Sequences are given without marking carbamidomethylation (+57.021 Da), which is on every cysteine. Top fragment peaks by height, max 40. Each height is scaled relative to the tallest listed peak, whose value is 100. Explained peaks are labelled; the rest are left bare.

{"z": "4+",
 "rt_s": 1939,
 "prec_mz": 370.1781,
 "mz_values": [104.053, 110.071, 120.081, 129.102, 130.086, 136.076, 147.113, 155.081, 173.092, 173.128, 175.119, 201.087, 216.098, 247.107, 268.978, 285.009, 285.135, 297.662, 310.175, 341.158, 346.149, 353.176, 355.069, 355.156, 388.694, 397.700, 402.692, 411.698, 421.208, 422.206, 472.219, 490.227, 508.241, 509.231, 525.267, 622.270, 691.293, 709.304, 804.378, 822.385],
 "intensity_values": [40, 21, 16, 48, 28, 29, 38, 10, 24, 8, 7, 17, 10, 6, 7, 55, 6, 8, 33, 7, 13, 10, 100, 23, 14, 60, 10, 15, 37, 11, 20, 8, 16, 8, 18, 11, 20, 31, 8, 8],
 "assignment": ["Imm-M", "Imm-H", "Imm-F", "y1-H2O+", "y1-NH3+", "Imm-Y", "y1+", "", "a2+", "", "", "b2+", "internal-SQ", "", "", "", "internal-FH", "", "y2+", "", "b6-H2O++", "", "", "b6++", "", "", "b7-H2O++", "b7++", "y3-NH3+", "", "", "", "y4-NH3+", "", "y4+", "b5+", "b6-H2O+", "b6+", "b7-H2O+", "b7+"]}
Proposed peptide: AEFHHSIMSQYK (99%)
PTMs: none
Chemical formula: C66H96N18O19S
Share of listed intensity explained: 60%
Protein: Desmoglein-1 (DSG1, Q02413)
Location: 355-366
Taxon: Homo sapiens
Measured neutral mass: 1476.683 Da
Residues the ladder does not order: A1-E2, F3-H5, S9-Q10

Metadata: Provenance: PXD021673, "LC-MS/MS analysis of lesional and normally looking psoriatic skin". The sample analysed here came from Homo sapiens. Experimental condition: material: healthy skin; clinical group: healthy volunteer. Digestion protease: trypsin. Data were collected with HCD fragmentation on Q Exactive.